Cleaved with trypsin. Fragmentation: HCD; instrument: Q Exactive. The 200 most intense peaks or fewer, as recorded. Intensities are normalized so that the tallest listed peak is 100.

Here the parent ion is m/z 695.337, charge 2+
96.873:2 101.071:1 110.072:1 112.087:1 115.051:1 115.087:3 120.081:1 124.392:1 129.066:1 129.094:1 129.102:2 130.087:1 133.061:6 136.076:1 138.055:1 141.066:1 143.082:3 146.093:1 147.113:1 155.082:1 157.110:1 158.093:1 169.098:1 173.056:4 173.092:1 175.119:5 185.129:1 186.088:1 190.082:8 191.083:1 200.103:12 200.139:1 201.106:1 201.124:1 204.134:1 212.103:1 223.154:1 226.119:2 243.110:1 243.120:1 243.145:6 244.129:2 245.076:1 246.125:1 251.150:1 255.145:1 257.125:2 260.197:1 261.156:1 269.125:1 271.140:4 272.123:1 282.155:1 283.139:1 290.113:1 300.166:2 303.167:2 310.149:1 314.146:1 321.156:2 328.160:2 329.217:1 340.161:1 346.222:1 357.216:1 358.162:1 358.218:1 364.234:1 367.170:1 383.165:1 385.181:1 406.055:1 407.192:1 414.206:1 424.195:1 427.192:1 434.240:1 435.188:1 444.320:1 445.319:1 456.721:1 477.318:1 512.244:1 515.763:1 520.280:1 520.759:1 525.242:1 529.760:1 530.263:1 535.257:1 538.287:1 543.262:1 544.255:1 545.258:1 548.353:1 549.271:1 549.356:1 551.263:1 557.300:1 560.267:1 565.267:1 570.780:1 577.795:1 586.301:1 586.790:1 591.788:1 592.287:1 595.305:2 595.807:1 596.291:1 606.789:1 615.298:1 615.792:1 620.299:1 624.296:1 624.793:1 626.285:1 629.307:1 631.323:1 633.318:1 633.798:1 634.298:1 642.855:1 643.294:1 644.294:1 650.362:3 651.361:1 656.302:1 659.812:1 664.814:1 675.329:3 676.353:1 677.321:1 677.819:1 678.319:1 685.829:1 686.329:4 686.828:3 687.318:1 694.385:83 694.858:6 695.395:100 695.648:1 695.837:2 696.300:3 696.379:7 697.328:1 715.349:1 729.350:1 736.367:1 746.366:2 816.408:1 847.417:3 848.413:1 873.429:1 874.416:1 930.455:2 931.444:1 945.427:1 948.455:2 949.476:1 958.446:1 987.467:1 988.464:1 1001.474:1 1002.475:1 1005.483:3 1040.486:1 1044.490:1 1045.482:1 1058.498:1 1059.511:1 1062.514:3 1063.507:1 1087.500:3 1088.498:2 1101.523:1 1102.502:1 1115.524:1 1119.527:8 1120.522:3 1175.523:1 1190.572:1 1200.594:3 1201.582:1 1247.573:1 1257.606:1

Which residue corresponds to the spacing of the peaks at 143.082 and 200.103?
The step is 57.021; glycine (G) has residue mass 57.021 and matches it.

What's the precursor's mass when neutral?
Result 1388.659 Da; calc: (m/z − 1.00728) × 2.

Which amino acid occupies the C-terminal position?
That is asparagine (N).

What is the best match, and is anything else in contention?
#1 AAGAGGGTTAKDELGN (firm)

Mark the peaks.
133.061 → y1 +N
190.082 → y2 +G
303.167 → y3 +L
675.329 → y6 +KDE
746.366 → y7 +A
847.417 → y8 +T
948.455 → y9 +T
1005.483 → y10 +G
1062.514 → y11 +G
1119.527 → y12 +G
560.267 → y12++
1190.572 → y13 +A
1247.573 → y14 +G
624.296 → y14++
659.812 → y15++ +A
143.082 → b2 +AA
200.103 → b3 +G
271.140 → b4 +A
328.160 → b5 +G
385.181 → b6 +G
958.446 → b12
1087.500 → b13 +E
544.255 → b13++
1200.594 → b14 +L
1257.606 → b15 +G
629.307 → b15++
115.051 → y1-H2O
173.056 → y2-NH3
729.350 → y7-NH3
930.455 → y9-H2O
931.444 → y9-NH3
987.467 → y10-H2O
1044.490 → y11-H2O
1101.523 → y12-H2O
1102.502 → y12-NH3
551.263 → y12-H2O++
615.298 → y14-H2O++
310.149 → b5-H2O
367.170 → b6-H2O
424.195 → b7-H2O
525.242 → b8-H2O
626.285 → b9-H2O
697.328 → b10-H2O
535.257 → b13-H2O++
591.788 → b14-H2O++
620.299 → b15-H2O++
115.087 → a2
243.145 → a4
300.166 → a5
1059.511 → a13
686.329 → precursor-H2O++
101.071 → internal-AG-CO
129.066 → internal-AG
155.082 → internal-TA-H2O
173.092 → internal-TA
186.088 → internal-GAG
200.139 → internal-AK
243.110 → internal-GAGG
244.129 → internal-KD
245.076 → internal-DE
257.125 → internal-AGAG
358.162 → internal-DEL
201.106 → b3 M+1
592.287 → b14-H2O++ M+1
624.793 → y14++ M+1
686.828 → precursor-H2O++ M+1
848.413 → y8 M+1
988.464 → y10-H2O M+1
1088.498 → b13 M+1
1120.522 → y12 M+1

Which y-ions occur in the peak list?
y1, y2, y3, y6, y7, y8, y9, y10, y11, y12, y13, y14 and y15.